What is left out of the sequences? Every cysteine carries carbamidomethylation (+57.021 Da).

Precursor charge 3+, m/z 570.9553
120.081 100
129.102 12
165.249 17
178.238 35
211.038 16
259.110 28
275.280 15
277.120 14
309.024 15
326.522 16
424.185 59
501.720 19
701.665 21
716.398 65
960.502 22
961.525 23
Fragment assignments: 716.398 y7, 960.502 y9 +PF, 277.120 b2 +(ac)-SF, 424.185 b3 +F, 129.102 y1-H2O, 259.110 b2-H2O, 120.081 imm(F)
Sequences that fit:
* (ac)-SFFGVGNPFSTPVGQK 0.90
Modified residues: acetylation on the N-terminus
Theoretical neutral mass: 1709.8413 Da
Explained intensity: 63%
Cleavages seen: 4 of 15
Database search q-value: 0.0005
Observed mass: 1709.844 Da
Order not fixed by the main ion series: S1-F2, G4-N7, P8-F9, S10-K16

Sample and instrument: Species in the dataset: Spodoptera frugiperda and Trichoplusia ni. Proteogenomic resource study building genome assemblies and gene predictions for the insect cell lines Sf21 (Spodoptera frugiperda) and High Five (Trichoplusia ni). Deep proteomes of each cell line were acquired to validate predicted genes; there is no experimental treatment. Experimental condition: strain: High Five; material: cells; extract: tryptic peptides, high pH reversed-phase prefractionated; method: MaxQuant Andromeda peak list, HCD FTMS. The proteins underwent trypsin digestion. Multiply charged fragments may be listed at their singly charged m/z, since the data were charge-deconvoluted.